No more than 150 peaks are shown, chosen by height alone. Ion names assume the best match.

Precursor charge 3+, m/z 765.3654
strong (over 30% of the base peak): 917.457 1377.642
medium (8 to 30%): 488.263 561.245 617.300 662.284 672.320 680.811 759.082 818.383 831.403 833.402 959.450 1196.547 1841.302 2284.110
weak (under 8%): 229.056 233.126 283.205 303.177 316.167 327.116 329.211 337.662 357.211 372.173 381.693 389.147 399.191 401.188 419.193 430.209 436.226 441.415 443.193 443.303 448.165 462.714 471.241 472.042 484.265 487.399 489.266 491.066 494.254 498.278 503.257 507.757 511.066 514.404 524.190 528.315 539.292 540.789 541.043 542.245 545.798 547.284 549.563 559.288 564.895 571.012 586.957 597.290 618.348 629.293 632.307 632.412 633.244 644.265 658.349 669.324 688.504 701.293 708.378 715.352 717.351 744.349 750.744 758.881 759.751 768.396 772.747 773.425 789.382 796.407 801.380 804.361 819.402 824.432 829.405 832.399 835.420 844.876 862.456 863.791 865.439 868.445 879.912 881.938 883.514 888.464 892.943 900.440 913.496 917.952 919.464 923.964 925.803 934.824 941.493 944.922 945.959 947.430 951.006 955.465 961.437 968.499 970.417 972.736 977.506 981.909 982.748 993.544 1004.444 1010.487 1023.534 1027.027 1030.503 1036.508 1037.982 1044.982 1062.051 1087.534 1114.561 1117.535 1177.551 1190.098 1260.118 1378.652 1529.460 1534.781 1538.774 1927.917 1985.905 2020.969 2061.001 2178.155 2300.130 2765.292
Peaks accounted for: y2 +QR at 303.177 | y4 +NA at 488.263 | y5 +E at 617.300 | y7 +DV at 831.403 | y8 +Q at 959.450 | y9 +A at 1030.503 | y10 +S at 1117.535 | y12 +PY at 1377.642 | y17 2+ at 923.964 | b4 at 448.165 | b5 +I at 561.245 | b8 +SLG at 818.383 | b9 +V at 917.457 | b11 +PY at 1177.551 | y12-NH3 2+ at 680.811 | b7-NH3 at 744.349 | b9-NH3 at 900.440 | internal-AMI at 316.167 | internal-SLGV at 357.211 | internal-PYSA at 419.193 | internal-NAMI at 430.209 | y4 M+1 at 489.266 | y7 M+1 at 832.399 | y12 M+1 at 1378.652
Likeliest peptide: MNAMISLGVPYSAQDVENAQR
Conf.: 99%
Molecular formula: C96H156N28O33S2 | Precursor mass error: -3.8 ppm | Matched intensity: 39% | Bond coverage: 11 of 20 | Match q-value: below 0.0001 | Source protein: cytochrome-c oxidase (SAMN05444388_105281, A0A1M5PA30) | Residues: 640-660 | Species: Flavobacterium johnsoniae | Precursor neutral mass: 2293.074 Da | Order not fixed by the main ion series: M1-M4, S6-G8, P10-Y11, D15-V16, N18-A19, Q20-R21

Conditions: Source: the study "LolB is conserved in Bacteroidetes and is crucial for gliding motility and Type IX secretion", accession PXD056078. This sample is of Flavobacterium johnsoniae origin. Proteins were proteolysed with trypsin. The experiment used timsTOF Pro as its mass spectrometer.